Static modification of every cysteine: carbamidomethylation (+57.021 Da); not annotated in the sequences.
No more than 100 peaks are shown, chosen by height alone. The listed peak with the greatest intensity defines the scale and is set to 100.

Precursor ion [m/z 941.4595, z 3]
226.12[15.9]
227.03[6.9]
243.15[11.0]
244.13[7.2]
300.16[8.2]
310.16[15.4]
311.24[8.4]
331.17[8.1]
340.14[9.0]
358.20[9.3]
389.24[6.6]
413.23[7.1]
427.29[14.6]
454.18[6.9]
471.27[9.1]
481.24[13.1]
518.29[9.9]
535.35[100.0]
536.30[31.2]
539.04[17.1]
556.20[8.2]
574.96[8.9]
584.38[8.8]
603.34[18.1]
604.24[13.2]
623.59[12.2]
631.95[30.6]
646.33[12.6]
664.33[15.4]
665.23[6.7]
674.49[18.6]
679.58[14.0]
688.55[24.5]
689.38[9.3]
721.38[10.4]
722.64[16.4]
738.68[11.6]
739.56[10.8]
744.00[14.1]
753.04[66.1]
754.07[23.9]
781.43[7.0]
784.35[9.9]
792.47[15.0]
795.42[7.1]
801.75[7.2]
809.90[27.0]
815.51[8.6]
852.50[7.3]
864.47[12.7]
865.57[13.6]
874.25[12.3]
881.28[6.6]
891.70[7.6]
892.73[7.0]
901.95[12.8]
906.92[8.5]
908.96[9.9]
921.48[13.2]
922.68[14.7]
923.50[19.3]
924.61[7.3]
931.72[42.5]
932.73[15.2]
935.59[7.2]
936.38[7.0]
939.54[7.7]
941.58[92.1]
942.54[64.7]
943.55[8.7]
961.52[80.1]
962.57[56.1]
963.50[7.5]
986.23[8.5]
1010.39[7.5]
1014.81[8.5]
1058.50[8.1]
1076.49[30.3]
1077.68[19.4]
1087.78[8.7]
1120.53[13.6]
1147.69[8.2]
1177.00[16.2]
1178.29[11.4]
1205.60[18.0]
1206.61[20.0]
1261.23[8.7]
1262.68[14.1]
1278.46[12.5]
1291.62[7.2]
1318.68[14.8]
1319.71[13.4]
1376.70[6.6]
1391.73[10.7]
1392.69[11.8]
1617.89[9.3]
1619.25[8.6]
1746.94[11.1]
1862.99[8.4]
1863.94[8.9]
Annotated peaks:
mz,ion
310.16,y2 +YK
535.35,y4 +PQ
664.33,y5 +E
389.24,y6^2 +L
864.47,y7 +S
961.52,y8 +P
481.24,y8^2
1318.68,y11 +LED
986.23,y17^2
1177.00,y20^2 +LHM
358.20,b3 +DKN
471.27,b4 +I
584.38,b5 +L
721.38,b6 +H
852.50,b7 +M
1262.68,b11
631.95,b11^2
688.55,b12^2 +L
753.04,b13^2 +E
931.72,b16^2 +LED
518.29,y4-NH3
646.33,y5-H2O
226.12,b2-H2O
340.14,b3-H2O
454.18,b4-NH3
921.48,b8-H2O
679.58,b12-H2O^2
744.00,b13-H2O^2
922.68,b16-H2O^2
539.04,b9^2 or y9^2
603.34,b10^2 or y10^2
809.90,y14^2 or b14^2
874.25,y15^2 or b15^2
1058.50,b9-H2O or y9-H2O
1076.49,y9 or b9
1205.60,y10 or b10
1617.89,y14 or b14
1746.94,y15 or b15
935.59,precursor-H2O^3
536.30,y4 M+1
665.23,y5 M+1
962.57,y8 M+1
1319.71,y11 M+1
Match: DKNILHMSHEGLELEDPSLEPQYK [0.99]
Modified residues: none | Molecular formula: C123H192N32O42S | Precursor mass error: -0.9 ppm | Explained intensity: 55% | Bond coverage: 14 of 23 | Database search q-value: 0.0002 | Measured neutral mass: 2821.357 Da

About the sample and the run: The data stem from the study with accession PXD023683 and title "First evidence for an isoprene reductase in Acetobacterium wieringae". Experimental condition: organism: enrichment culture (Acetobacterium wieringae and Comamonas sp.); material: cells; medium: H2/bicarbonate minimal medium; treatment: isoprene; time: 10 days. Peptides were generated by digestion with trypsin. MS2 spectra: HCD, acquired on Orbitrap Fusion Lumos. Fragment tolerance: 0.5 m/z.